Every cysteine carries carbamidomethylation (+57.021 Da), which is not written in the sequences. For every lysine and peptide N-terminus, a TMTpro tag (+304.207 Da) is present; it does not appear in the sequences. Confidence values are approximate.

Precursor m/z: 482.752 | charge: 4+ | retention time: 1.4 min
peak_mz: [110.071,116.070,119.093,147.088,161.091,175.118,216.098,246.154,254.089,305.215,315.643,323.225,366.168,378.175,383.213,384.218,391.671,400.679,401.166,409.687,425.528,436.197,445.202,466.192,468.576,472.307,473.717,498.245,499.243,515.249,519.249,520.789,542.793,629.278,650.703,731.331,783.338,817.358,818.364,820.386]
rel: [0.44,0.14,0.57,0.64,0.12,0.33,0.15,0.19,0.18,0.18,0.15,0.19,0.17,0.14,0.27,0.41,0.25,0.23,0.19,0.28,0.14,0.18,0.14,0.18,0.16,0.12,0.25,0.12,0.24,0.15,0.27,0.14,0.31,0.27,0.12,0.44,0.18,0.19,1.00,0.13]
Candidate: NCQHANAERPTVAR, 0.90
Elemental formula: C72[13C]7H131N27[15N]2O25S
Explained intensity: 16%
Cleavages seen: 4 of 13
Fragment annotation:
175.118 y1
246.154 y2
542.793 y10(2+)
515.249 b6(2+)
110.071 immonium H
305.215 cleaved tag

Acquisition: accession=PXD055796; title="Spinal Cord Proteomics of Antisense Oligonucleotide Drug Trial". Taxon: Homo sapiens. The proteins were cleaved with trypsin. Acquisition details: instrument Orbitrap Astral, fragmentation HCD.